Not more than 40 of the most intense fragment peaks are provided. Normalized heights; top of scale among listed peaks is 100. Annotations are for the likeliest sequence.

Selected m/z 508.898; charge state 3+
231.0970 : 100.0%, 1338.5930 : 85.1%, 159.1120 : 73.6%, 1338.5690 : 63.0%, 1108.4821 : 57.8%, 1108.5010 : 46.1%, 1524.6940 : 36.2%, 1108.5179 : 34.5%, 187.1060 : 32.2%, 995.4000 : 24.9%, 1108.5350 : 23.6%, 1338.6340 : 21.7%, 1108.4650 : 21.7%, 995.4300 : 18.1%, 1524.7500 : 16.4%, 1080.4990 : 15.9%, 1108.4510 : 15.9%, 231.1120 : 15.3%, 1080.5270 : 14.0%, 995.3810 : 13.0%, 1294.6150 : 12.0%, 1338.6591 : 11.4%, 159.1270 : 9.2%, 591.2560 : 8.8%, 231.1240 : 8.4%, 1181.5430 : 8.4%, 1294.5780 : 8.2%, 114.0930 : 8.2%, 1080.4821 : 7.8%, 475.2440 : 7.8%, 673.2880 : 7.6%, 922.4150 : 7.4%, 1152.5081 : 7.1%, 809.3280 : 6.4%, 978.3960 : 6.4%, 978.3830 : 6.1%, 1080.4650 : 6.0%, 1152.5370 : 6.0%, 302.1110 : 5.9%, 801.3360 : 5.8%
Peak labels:
231.0970  y2 +PD
1152.5081  y10
1338.5930  y11 +W
187.1060  b2 +SV
591.2560  b10²⁺
1294.5780  b11 +I
159.1120  a2
Candidates, best first: {"SVWDYAHQHGIPD": "90%"}
PTMs: none
Chemical formula: C69H93N19O21
Explained intensity: 36%
Cleavages seen: 4 of 12
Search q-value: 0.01
Protein: Cathepsin Z (CTSZ, Q9UBR2)
Location: 139-151
Taxon: Homo sapiens
Neutral mass: 1523.672 Da

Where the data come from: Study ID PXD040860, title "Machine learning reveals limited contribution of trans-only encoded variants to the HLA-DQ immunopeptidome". Sample organism: Homo sapiens. Sample details: run type: fraction series; strain: IHW09072; material: HLA-homozygous B lymphoblastoid cells; medium: RPMI with 15% fetal bovine serum and sodium pyruvate; extract: HLA-DQ-bound peptides (SPVL3 antibody affinity eluate); fraction: RP-HPLC fraction 21. No enzymatic digestion preceded the measurement of these peptides. Instrument = TripleTOF 5600.